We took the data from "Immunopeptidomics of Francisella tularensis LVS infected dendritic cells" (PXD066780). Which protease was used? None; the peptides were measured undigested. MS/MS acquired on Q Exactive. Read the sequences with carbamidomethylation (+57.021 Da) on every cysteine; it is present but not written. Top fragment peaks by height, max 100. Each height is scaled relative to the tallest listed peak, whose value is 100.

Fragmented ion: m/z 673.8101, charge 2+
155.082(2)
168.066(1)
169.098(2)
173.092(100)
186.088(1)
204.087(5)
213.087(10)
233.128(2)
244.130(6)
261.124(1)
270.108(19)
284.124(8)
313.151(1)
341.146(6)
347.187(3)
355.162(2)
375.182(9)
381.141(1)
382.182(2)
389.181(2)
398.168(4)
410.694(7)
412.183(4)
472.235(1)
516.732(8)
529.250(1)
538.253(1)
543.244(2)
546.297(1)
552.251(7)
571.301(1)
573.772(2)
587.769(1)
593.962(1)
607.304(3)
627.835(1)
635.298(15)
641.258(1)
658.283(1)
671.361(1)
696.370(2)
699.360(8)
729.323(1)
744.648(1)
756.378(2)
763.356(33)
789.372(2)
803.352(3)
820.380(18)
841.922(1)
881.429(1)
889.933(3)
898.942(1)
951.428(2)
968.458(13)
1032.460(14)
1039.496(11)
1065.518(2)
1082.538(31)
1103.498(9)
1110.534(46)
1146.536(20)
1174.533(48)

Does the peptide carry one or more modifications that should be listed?
Yes: oxidation on M2.

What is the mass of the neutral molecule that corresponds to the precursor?
1345.606 Da, obtained as 2 × (m/z − 1.00728).

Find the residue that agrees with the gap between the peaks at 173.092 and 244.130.
The separation is 71.038, consistent with alanine (A) at residue mass 71.037.

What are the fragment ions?
y2 +PG: 173.092
y3 +A: 244.130
b3 +RM(+15.99)A: 375.182
b4 +P: 472.235
b5 +Y: 635.298
b6 +Q: 763.356
b6(2+): 382.182
b7 +G: 820.380
b7(2+): 410.694
b9 +PD: 1032.460
b9(2+): 516.732
b10 +A: 1103.498
b10(2+): 552.251
b11 +A: 1174.533
b11(2+): 587.769
y2-H2O: 155.082
y5-H2O: 412.183
b5-CH4SO: 571.301
b6-CH4SO: 699.360
b7-CH4SO: 756.378
b7-NH3: 803.352
b9-CH4SO: 968.458
b10-CH4SO: 1039.496
b10-H2O(2+): 543.244
b11-CH4SO: 1110.534
a3: 347.187
a5: 607.304
a11: 1146.536
int. AP: 169.098
int. QG: 186.088
int. PD: 213.087
int. PY-CO: 233.128
int. PY: 261.124
int. GPD: 270.108
int. PDA: 284.124
int. GPDA: 341.146
int. PDAA: 355.162
int. PYQ: 389.181
int. QGPD: 398.168
int. PYQGPD: 658.283

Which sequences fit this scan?
  RM(+15.99)APYQGPDAAPG: near certain

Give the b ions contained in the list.
b3, b4, b5, b6, b7, b9, b10 and b11.